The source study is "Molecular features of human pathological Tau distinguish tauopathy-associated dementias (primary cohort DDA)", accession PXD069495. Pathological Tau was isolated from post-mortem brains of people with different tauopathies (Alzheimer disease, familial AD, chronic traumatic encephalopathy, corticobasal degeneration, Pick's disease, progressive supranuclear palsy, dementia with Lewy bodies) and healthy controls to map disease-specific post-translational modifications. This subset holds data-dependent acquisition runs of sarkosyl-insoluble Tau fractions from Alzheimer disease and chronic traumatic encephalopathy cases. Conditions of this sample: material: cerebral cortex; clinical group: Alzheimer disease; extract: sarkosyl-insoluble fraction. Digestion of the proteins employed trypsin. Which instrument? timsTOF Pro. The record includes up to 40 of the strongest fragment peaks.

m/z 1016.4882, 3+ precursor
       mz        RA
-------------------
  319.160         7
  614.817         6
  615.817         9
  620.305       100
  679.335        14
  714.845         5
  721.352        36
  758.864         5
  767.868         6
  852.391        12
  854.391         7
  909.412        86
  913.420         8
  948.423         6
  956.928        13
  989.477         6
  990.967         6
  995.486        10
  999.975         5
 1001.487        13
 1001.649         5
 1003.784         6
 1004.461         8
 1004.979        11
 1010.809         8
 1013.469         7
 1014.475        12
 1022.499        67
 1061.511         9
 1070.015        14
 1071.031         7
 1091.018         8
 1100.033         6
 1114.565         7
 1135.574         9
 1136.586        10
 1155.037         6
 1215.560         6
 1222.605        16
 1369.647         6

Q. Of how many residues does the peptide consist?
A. Number of residues: 28.

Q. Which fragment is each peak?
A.
* 319.160 = y3+ +GDK
* 620.305 = y6+ +PGF
* 721.352 = y7+ +T
* 852.391 = y8+ +M
* 909.412 = y9+ +G
* 1022.499 = y10+ +L
* 1135.574 = y11+ +I
* 1222.605 = y12+ +S
* 1369.647 = y13+ +M(ox)
* 1001.487 = b9+
* 1114.565 = b10+ +I
* 614.817 = b11++ +N
* 679.335 = b12++ +E
* 714.845 = b13++ +A
* 913.420 = b16++ +SYM(ox)
* 956.928 = b17++ +S
* 1013.469 = b18++ +I
* 1070.015 = b19++ +L
* 948.423 = b17-NH3++
* 1004.461 = b18-H2O++
* 1061.511 = b19-NH3++
* 1155.037 = b21-H2O++
* 1010.809 = precursor-NH3+++
* 1136.586 = y11+ 13C

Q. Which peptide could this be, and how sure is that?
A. {"GVFHGIENFINEASYM(ox)SILGMTPGFGDK": "99%"}

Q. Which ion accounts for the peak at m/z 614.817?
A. The ion b11++ gives the peak at m/z 614.817; it corresponds to the first 11 residues (GVFHGIENFIN), charge 2+.

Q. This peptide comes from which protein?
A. Glutamate dehydrogenase 1, mitochondrial (GLUD1, P00367), residues 275 to 302.

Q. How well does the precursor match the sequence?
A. The calculated value is m/z 1016.4808, and the resulting error is +7.3 ppm.